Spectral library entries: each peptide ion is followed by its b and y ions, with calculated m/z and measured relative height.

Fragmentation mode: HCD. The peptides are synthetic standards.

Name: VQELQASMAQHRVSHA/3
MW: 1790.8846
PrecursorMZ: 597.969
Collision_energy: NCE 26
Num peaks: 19
227.114 1 y2
228.134 26 b2
357.177 9 b3
453.239 2 y8²⁺
470.261 2 b4
518.759 3 y9²⁺
562.275 7 y10²⁺
569.315 2 y5
597.793 100 y11²⁺
661.823 15 y12²⁺
706.374 3 y6
718.365 26 y13²⁺
782.886 81 y14²⁺
783.396 67 b14²⁺
834.433 3 y7
846.915 10 y15²⁺
905.470 2 y8
1123.542 2 y10
1194.580 1 y11

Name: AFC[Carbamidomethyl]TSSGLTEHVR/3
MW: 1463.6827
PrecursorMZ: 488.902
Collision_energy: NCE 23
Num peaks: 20
175.119 2 y1
219.113 15 b2
274.187 1 y2
321.172 2 y5²⁺
377.714 1 y6²⁺
379.143 7 b3
406.225 2 y7²⁺
411.246 3 y3
449.741 5 y8²⁺
480.191 1 b4
493.257 15 y9²⁺
540.289 2 y4
543.781 35 y10²⁺
623.796 100 y11²⁺
641.337 7 y5
697.330 4 y12²⁺
754.421 1 y6
811.442 3 y7
898.474 4 y8
985.506 4 y9

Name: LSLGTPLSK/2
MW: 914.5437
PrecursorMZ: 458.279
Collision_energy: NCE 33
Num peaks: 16
147.113 5 y1
201.123 45 b2
222.644 1 y4²⁺
234.145 32 y2
273.168 1 y5²⁺
314.207 1 b3
347.229 6 y3
358.221 3 y7²⁺
371.229 1 b4
444.282 100 y4
472.277 1 b5
545.329 10 y5
569.329 3 b6
602.351 52 y6
715.435 40 y7
802.467 40 y8

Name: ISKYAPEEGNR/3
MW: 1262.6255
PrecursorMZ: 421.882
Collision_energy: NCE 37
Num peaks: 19
175.119 44 y1
201.123 7 b2
238.117 1 y4²⁺
289.162 7 y2
329.218 3 b3
330.689 1 b6²⁺
346.183 99 y3
351.164 19 y6²⁺
386.683 1 y7²⁺
475.226 100 y4
488.243 5 b9²⁺
492.282 8 b4
532.262 2 y9²⁺
563.319 11 b5
604.269 48 y5
701.321 100 y6
772.358 51 y7
789.414 1 b7
935.422 59 y8

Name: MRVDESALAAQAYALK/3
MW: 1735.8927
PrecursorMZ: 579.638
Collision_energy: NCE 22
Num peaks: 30
147.113 10 y1
260.197 6 y2
331.234 11 y3
347.200 8 y6²⁺
359.663 1 b6²⁺
382.719 17 y7²⁺
395.182 21 b7²⁺
418.237 21 y8²⁺
451.724 47 b8²⁺
474.779 18 y9²⁺
487.242 63 b9²⁺
494.297 19 y4
502.244 2 b4
522.761 19 b10²⁺
565.334 32 y5
586.790 10 b11²⁺
622.309 17 b12²⁺
631.287 5 b5
693.393 53 y6
703.840 5 b13²⁺
718.319 8 b6
739.359 8 b14²⁺
764.430 91 y7
789.356 100 b7
795.901 3 b15²⁺
835.467 82 y8
902.440 48 b8
948.551 13 y9
973.477 23 b9
1044.514 6 b10

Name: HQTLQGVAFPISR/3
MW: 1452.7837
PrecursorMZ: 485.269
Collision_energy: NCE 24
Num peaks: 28
175.119 2 y1
236.648 35 y4²⁺
240.632 2 b4²⁺
262.151 2 y2
266.125 4 b2
304.661 10 b5²⁺
310.182 14 y5²⁺
333.172 23 b6²⁺
345.700 1 y6²⁺
367.172 4 b3
375.235 5 y3
382.706 20 b7²⁺
395.235 1 y7²⁺
418.225 11 b8²⁺
472.288 100 y4
480.257 13 b4
487.775 1 y9²⁺
491.759 1 b9²⁺
608.315 14 b5
619.356 40 y5
665.337 60 b6
690.393 69 y6
764.405 19 b7
789.462 2 y7
835.442 30 b8
846.483 12 y8
974.542 1 y9
982.510 4 b9

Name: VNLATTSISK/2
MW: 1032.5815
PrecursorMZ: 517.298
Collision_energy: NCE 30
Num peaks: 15
147.113 10 y1
214.119 100 b2
234.145 11 y2
327.203 23 b3
347.229 4 y3
398.240 3 b4
410.742 2 y8²⁺
434.261 7 y4
467.764 2 y9²⁺
499.287 3 b5
535.309 13 y5
636.356 68 y6
707.393 78 y7
820.477 65 y8
934.520 22 y9

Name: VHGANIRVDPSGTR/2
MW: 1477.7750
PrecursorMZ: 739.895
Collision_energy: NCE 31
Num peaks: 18
175.119 5 y1
237.135 5 b2
294.156 1 b3
333.188 1 y3
365.193 1 b4
479.236 1 b5
500.780 1 y9²⁺
517.273 100 y5
592.320 1 b6
621.831 1 y12²⁺
632.300 1 y6
652.839 1 b13²⁺
748.421 1 b7
847.490 1 b8
887.469 1 y8
962.517 80 b9
1242.655 1 y12
1304.671 1 b13

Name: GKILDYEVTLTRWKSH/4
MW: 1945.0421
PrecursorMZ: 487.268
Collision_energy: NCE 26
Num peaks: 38
156.077 11 y1
186.124 7 b2
243.109 7 y2
264.163 1 b5²⁺
299.208 4 b3
309.843 1 y7³⁺
343.526 6 y8³⁺
345.695 1 b6²⁺
371.204 1 y3
376.549 8 y9³⁺
407.720 7 y6²⁺
410.216 4 b7²⁺
412.292 9 b4
419.563 1 y10³⁺
459.750 1 b8²⁺
464.262 20 y7²⁺
473.917 3 y11³⁺
512.260 1 y12³⁺
514.785 100 y8²⁺
525.956 1 b13³⁺
527.319 23 b5
549.954 1 y13³⁺
557.283 1 y4
564.320 95 y9²⁺
597.665 1 b15³⁺
628.841 28 y10²⁺
630.348 1 y15³⁺
690.382 15 b6
710.373 5 y11²⁺
713.384 1 y5
767.886 3 y12²⁺
814.432 1 y6
819.425 19 b7
824.428 1 y13²⁺
918.493 2 b8
927.516 1 y7
1019.541 1 b9
1028.564 1 y8

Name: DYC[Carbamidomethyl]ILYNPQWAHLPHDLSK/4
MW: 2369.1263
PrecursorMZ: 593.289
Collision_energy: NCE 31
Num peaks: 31
147.113 10 y1
234.145 7 y2
279.098 21 b2
300.161 3 y5²⁺
347.229 11 y3
348.687 6 y6²⁺
405.229 2 y7²⁺
439.128 42 b3
462.256 4 y4
473.759 7 y8²⁺
476.918 37 y12³⁺
509.277 9 y9²⁺
514.932 5 y13³⁺
552.212 15 b4
599.315 5 y5
602.317 20 y10²⁺
606.981 4 y15³⁺
665.296 11 b5
666.346 8 y11²⁺
696.367 44 y6
698.019 3 y17³⁺
714.873 100 y12²⁺
771.894 36 y13²⁺
809.452 8 y7
828.360 3 b6
853.426 36 y14²⁺
909.968 24 y15²⁺
946.510 7 y8
1017.548 8 y9
1203.627 6 y10
1428.738 2 y12